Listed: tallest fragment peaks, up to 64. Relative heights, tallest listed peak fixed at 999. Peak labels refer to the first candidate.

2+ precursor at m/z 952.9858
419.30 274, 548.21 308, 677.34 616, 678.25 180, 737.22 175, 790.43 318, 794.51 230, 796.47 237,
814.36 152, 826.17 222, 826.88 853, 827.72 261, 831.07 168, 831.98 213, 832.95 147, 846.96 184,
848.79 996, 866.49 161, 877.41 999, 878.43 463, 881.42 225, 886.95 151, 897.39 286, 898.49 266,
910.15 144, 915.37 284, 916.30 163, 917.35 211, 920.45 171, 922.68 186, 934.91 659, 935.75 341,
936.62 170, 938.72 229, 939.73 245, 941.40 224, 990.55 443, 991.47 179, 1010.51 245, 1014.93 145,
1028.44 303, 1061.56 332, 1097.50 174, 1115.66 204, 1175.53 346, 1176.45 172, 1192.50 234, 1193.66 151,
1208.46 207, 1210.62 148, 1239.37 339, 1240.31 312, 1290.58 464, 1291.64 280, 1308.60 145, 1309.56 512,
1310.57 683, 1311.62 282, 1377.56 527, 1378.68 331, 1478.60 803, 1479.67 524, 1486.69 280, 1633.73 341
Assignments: 419.30 is y3; 548.21 is y4; 677.34 is y5; 678.25 is y5 isotope; 790.43 is y6; 796.47 is y14++; 831.98 is y15++; 877.41 is y7; 878.43 is y7 isotope; 897.39 is b9-H2O; 915.37 is b9; 916.30 is b9 isotope; 990.55 is y8; 991.47 is y8 isotope; 1010.51 is b10-H2O; 1028.44 is b10; 1061.56 is y9; 1097.50 is b11-H2O; 1175.53 is y10; 1176.45 is y10 isotope; 1210.62 is b12-H2O; 1290.58 is y11; 1291.64 is y11 isotope; 1377.56 is y12; 1378.68 is y12 isotope; 1478.60 is y13; 1479.67 is y13 isotope; 1486.69 is b14; 1633.73 is b15
Leading candidate: ELAITSDNALSLEEFPR (very strong, 99%)
PTMs: none | Formula: C83H133N21O30 | Matched intensity: 51% | Cleavages seen: 14 of 16 | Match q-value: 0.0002 | Protein match: Glutathione reductase (KP509_39G000500, A0A8T2PXQ2) | Position in protein: 181-197 | Protein's organism: Ceratopteris richardii | Observed mass: 1903.957 Da | Order not fixed by the main ion series: E1-L2, P16-R17

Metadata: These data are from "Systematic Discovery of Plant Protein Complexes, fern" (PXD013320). Sample organism: Ceratopteris richardii. The digesting enzyme was trypsin. The peptides were measured on Orbitrap Fusion. Fragment masses are of low resolution, good to about 0.5 m/z.